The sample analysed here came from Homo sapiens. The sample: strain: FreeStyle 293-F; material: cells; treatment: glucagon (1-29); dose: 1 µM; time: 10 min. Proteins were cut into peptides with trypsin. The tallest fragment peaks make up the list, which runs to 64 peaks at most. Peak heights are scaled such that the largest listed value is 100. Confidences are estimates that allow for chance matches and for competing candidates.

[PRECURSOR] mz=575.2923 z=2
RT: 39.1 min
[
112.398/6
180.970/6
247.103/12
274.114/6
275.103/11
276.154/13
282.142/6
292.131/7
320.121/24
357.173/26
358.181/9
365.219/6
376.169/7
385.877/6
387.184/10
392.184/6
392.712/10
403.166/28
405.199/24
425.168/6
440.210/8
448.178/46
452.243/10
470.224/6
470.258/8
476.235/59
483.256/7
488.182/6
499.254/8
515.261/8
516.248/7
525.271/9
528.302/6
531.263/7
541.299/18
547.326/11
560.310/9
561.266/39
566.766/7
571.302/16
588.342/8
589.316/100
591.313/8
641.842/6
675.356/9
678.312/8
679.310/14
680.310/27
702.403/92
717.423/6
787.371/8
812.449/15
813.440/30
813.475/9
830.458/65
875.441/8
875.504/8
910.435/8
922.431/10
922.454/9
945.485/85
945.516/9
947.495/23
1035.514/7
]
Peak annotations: 276.15 y2 | 405.20 y3 | 476.24 y4 | 589.32 y5 | 702.40 y6 | 830.46 y7 | 945.49 y8 | 320.12 b2 | 448.18 b3 | 561.27 b4 | 387.18 y3-H2O | 571.30 y5-H2O | 812.45 y7-H2O | 813.44 y7-NH3 | 292.13 a2 | 357.17 int DQL | 470.26 int DQLL
Proposed peptide: (cam)-FDQLLAEEK (0.90)
Mods: carbamidomethylation on the N-terminus | Calculated monoisotopic mass: 1148.5714 Da | Mass error: -1.1 ppm | Stretches of unproven order: E8-K9